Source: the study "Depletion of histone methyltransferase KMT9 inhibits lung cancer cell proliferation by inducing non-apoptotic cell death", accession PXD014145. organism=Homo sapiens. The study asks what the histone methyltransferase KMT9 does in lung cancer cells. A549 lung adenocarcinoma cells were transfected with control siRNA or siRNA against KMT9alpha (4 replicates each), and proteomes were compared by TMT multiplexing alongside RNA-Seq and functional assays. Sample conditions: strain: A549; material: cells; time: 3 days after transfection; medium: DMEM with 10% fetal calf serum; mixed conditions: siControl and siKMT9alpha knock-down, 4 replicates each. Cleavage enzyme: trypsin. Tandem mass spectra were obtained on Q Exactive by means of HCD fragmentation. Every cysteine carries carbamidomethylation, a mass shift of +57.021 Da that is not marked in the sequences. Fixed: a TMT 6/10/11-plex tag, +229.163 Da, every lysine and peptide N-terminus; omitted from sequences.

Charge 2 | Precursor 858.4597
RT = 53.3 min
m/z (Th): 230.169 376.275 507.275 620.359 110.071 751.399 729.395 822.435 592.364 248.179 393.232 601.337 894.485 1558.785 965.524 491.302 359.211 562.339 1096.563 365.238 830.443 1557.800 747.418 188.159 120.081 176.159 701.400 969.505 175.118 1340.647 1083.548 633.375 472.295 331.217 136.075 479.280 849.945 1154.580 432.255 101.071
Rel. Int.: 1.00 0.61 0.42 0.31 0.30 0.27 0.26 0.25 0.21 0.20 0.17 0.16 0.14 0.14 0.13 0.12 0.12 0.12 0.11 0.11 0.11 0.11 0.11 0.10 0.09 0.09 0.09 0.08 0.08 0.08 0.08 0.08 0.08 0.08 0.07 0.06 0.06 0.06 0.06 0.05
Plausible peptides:
1) YNIMAFNAADK (99%)
Modifications: only the fixed ones
Calculated monoisotopic mass: 1714.9118 Da
Precursor mass error: -4.1 ppm
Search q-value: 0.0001
Protein: General transcription factor IIF subunit 1 (GTF2F1, P35269)
Residues: 26-36
Species: Homo sapiens
Observed mass: 1714.905 Da
Residues the ladder does not order: none
Fragment matches: intact tag = 230.169, y1 = 376.275, b2 = 507.275, b3 = 620.359, b4 = 751.399, b5 = 822.435, a3 = 592.364, b1 = 393.232, y6 = 894.485, y7 = 965.524, y2 = 491.302, y3 = 562.339, y8 = 1096.563, a1 = 365.238, y5 = 747.418, immonium F = 120.081, b6 = 969.505, b10 = 1340.647, b7 = 1083.548, y4 = 633.375, immonium Y = 136.075, a2 = 479.280, prec-17^2+ = 849.945, b8 = 1154.580